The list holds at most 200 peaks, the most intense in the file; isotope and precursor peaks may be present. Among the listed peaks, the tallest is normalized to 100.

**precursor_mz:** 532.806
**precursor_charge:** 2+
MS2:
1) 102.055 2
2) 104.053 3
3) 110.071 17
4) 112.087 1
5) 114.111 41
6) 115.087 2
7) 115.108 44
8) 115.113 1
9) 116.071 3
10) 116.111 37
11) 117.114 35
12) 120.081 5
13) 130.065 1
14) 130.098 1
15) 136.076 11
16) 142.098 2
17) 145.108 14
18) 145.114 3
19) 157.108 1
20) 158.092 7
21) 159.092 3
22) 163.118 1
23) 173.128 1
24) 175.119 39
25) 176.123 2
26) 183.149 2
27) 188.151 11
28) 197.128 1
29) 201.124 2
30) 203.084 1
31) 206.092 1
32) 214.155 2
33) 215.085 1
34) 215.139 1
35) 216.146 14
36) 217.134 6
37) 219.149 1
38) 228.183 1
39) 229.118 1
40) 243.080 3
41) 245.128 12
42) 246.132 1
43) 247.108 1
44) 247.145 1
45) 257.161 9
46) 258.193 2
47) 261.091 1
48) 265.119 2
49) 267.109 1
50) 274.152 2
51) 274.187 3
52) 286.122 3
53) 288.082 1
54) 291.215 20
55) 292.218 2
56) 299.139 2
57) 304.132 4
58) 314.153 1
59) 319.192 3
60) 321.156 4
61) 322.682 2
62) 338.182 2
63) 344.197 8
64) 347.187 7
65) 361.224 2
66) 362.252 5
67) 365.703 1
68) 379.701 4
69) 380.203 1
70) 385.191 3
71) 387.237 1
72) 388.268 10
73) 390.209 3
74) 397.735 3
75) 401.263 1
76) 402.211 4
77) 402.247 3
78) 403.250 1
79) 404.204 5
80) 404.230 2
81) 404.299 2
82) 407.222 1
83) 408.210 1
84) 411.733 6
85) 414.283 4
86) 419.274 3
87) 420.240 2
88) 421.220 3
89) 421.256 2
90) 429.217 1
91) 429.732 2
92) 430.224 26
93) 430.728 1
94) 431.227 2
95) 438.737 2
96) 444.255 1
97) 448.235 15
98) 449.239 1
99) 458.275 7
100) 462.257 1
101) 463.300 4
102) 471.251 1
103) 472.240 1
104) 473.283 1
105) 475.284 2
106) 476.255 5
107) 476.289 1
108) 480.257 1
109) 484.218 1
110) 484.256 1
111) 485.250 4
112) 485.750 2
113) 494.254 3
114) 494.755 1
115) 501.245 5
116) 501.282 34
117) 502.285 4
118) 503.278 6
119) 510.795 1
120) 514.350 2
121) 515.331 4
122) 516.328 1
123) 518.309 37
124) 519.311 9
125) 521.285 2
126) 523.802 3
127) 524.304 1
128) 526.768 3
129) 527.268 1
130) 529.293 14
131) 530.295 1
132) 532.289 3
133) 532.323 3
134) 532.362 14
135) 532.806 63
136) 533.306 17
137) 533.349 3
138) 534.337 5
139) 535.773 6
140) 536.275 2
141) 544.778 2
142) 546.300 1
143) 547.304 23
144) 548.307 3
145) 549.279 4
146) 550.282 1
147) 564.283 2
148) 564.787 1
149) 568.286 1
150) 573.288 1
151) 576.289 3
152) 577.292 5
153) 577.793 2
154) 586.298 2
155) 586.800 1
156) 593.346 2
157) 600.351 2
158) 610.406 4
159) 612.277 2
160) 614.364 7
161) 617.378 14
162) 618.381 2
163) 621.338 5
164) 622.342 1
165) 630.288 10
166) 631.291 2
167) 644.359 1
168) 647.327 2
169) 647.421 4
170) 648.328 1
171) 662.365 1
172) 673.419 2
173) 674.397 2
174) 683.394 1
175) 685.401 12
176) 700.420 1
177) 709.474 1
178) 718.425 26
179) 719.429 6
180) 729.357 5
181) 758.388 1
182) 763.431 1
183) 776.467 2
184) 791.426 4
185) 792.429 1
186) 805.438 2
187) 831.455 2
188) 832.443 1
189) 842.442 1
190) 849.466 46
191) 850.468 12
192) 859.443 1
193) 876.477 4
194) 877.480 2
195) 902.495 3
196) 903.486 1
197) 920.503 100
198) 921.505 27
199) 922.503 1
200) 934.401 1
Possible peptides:
  (itraq4)-AMTVPFVR, 0.99
Mods: an iTRAQ 4-plex tag on the N-terminus | Formula: C46[13C]3H81N12[15N]O11S | Calculated mass: 1063.5970 Da | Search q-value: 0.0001 | Protein match: Trifunctional enzyme subunit alpha, mitochondrial (Hadha, Q8BMS1) | Protein positions: 272-279 | Protein's organism: Mus musculus
Assigned peaks:
104.053 M immonium
112.087 R-NH3 immonium
114.111 reporter
115.108 reporter
115.113 reporter
116.111 reporter
117.114 reporter
120.081 F immonium
145.108 tag ion
157.108 y1-H2O+
158.092 y1-NH3+
173.128 internal TV-CO
175.119 y1+
176.123 y1+ isotope
188.151 a1+
197.128 internal VP
201.124 internal TV
216.146 b1+
217.134 internal PF-CO
219.149 internal FV-CO
245.128 internal PF
246.132 internal PF isotope
247.145 internal FV
257.161 y2-NH3+
274.187 y2+
319.192 a2+
344.197 internal VPF
347.187 b2+
404.230 y3-NH3+
420.240 a3+
421.256 y3+
429.217 internal MTVP
430.224 b3-H2O+
431.227 b3-H2O+ isotope
448.235 b3+
449.239 b3+ isotope
501.282 y4-NH3+
502.285 y4-NH3+ isotope
518.309 y4+
519.311 a4+
523.802 precursor-H2O++
524.304 precursor-H2O++ isotope
529.293 b4-H2O+
530.295 b4-H2O+ isotope
532.806 precursor++
533.306 precursor++ isotope
547.304 b4+
548.307 b4+ isotope
600.351 y5-NH3+
617.378 y5+
618.381 y5+ isotope
644.359 b5+
700.420 y6-H2O+
718.425 y6+
719.429 y6+ isotope
763.431 a6+
791.426 b6+
792.429 b6+ isotope
831.455 y7-H2O+
832.443 y7-NH3+
849.466 y7+
850.468 y7+ isotope

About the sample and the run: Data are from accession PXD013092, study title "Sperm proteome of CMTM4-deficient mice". The material is from Mus musculus. Sample details: material: sperm; itraq mix: Cmtm4 knockout and wild type. The digesting enzyme was trypsin. What were the spectra measured on? Q Exactive.